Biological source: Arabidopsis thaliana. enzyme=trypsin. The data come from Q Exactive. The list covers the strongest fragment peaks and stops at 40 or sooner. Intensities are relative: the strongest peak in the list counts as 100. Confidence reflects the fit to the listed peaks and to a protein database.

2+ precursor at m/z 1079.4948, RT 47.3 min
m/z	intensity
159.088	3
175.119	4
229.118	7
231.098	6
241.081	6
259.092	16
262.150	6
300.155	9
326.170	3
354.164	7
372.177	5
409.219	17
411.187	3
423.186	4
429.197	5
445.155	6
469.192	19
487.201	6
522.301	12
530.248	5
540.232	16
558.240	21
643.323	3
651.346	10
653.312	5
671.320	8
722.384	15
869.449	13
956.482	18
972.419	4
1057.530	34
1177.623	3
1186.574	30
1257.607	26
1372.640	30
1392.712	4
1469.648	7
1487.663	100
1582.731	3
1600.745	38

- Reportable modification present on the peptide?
  No, there is none to report.

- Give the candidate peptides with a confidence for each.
  EELDAIDDAETSFAEIFSR
Confidence: 99%

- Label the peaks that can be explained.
    175.119 y1
  229.118 internal LD
  231.098 a2
  241.081 b2-H2O
  259.092 b2
  262.150 y2
  300.155 internal LDA
  354.164 b3-H2O
  372.177 b3
  409.219 y3
  429.197 internal ELDA
  469.192 b4-H2O
  487.201 b4
  522.301 y4
  530.248 a5
  540.232 b5-H2O
  558.240 b5
  651.346 y5
  653.312 b6-H2O
  671.320 b6
  722.384 y6
  869.449 y7
  956.482 y8
  972.419 b9
  1057.530 y9
  1186.574 y10
  1257.607 y11
  1372.640 y12
  1469.648 y13-H2O
  1487.663 y13
  1582.731 y14-H2O
  1600.745 y14

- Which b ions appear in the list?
  b2, b3, b4, b5, b6 and b9.